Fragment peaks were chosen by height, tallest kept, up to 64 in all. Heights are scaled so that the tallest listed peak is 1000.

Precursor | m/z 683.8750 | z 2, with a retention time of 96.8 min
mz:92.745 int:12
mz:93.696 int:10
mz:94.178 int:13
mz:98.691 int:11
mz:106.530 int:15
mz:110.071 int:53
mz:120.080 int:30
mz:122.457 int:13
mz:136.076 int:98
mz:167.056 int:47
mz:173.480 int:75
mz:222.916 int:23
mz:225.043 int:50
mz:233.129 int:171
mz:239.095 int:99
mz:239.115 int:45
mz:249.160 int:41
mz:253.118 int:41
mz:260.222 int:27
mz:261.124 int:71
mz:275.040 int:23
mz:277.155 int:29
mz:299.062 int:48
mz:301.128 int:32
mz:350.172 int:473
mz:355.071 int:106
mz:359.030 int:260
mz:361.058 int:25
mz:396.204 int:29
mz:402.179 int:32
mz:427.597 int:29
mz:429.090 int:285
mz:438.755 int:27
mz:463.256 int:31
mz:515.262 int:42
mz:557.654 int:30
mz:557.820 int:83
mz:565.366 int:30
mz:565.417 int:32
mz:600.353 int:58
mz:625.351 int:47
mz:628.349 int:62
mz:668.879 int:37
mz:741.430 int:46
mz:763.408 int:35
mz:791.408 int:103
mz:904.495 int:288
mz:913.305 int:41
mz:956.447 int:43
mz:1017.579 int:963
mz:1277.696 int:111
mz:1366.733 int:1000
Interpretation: YLLTHYLLPYA
How sure: 0.99
Modified residues: none | Error: +1.6 ppm | Explained intensity: 52% | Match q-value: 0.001 | Source protein: Dephospho-CoA kinase domain-containing protein (DCAKD, Q8WVC6) | Location: 221-231 | Organism: Homo sapiens | Measured neutral mass: 1365.735 Da | Residues the ladder does not order: Y1-L2, L3-H5
Matched peaks:
* 110.071 = immonium H
* 136.076 = immonium Y
* 233.129 = internal PY-CO
* 239.115 = internal TH
* 249.160 = a2+
* 253.118 = y2+
* 261.124 = internal PY
* 277.155 = b2+
* 301.128 = internal HY
* 350.172 = y3+
* 402.179 = internal THY
* 463.256 = y4+
* 515.262 = internal LTHY
* 557.820 = b9++
* 600.353 = a5+
* 628.349 = b5+
* 791.408 = b6+
* 904.495 = b7+
* 1017.579 = b8+
* 1277.696 = b10+

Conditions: Sample from Homo sapiens. Conditions of this sample: run type: fraction series; strain: SK-N-MC expressing HLA-A*02:01; material: cells; health: Ewing sarcoma; treatment: untreated; extract: HLA class I peptides (bb7.2 immunoprecipitation); fraction: 4. These are peptides measured without any protease digest. Recorded on Orbitrap Fusion.